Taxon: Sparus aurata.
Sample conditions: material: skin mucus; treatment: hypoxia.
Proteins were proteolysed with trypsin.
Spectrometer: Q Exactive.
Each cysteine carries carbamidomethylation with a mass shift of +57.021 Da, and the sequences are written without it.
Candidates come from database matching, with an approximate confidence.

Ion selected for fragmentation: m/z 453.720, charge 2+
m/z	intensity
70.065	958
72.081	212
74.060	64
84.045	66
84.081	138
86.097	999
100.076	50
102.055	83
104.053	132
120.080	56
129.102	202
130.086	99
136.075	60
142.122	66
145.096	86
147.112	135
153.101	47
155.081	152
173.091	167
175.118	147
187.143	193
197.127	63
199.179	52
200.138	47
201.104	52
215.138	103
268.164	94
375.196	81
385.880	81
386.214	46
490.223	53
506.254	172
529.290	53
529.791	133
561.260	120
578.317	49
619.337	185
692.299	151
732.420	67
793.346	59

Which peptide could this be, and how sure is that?
LTMADAER
How sure: near certain
Other candidates: none in contention

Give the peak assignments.
* 175.118 = y1 +R
* 375.196 = y3 +AE
* 490.223 = y4 +D
* 561.260 = y5 +A
* 692.299 = y6 +M
* 793.346 = y7 +T
* 215.138 = b2 +LT
* 197.127 = b2-H2O
* 187.143 = a2
* 74.060 = imm. T
* 84.045 = imm. E-H2O
* 86.097 = imm. L/I
* 102.055 = imm. E
* 104.053 = imm. M

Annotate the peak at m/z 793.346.
m/z 793.346 corresponds to y7, i.e. the last 7 residues (TMADAER), charge 1+.